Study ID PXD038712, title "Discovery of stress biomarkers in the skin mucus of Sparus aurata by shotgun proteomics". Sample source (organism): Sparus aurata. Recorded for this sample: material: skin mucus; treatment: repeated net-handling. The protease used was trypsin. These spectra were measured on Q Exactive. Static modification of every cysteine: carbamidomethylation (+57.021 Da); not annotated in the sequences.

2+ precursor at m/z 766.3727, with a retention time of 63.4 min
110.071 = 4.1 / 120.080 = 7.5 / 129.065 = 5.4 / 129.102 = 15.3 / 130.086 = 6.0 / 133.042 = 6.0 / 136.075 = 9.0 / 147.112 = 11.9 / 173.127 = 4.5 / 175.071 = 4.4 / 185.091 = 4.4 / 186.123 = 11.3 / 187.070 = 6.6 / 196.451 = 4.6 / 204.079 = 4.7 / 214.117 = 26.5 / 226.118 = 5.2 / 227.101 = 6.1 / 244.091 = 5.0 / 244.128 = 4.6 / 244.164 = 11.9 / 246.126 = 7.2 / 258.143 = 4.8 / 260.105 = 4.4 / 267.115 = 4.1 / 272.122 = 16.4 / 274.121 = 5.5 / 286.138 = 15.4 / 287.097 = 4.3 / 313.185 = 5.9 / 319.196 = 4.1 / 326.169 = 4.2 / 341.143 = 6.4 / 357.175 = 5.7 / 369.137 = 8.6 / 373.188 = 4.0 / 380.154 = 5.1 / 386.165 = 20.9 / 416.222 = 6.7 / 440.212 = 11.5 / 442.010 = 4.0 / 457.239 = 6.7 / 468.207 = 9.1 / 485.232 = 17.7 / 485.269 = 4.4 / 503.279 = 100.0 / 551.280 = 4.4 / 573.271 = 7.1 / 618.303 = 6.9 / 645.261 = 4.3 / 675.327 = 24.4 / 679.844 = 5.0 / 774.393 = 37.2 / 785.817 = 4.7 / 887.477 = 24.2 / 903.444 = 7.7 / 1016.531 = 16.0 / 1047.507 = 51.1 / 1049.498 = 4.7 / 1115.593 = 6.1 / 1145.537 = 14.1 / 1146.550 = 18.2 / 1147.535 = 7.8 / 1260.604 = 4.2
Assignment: GDVNVCIVGDPSTAK (high, 99%)
Modifications: only the fixed ones | Share of listed intensity explained: 67% | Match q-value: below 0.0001 | Observed mass: 1530.731 Da
Identified fragments:
* 129.10 = y1-H2O
* 130.09 = y1-NH3
* 133.04 = Imm-C(cam)
* 147.11 = y1
* 185.09 = int(PS)
* 186.12 = int(VN-CO)
* 214.12 = int(VN)
* 244.13 = a3
* 246.13 = int(CI-CO)
* 260.11 = int(VC)
* 272.12 = b3
* 274.12 = int(CI)
* 286.14 = int(PST)
* 313.19 = int(VNV)
* 319.20 = y3
* 357.18 = int(PSTA)
* 369.14 = b4-NH3
* 373.19 = int(VCI)
* 386.17 = b4
* 457.24 = a5
* 468.21 = b5-NH3
* 485.23 = b5
* 485.27 = y5-H2O
* 503.28 = y5
* 618.30 = y6
* 645.26 = b6
* 675.33 = y7
* 774.39 = y8
* 887.48 = y9
* 1047.51 = y10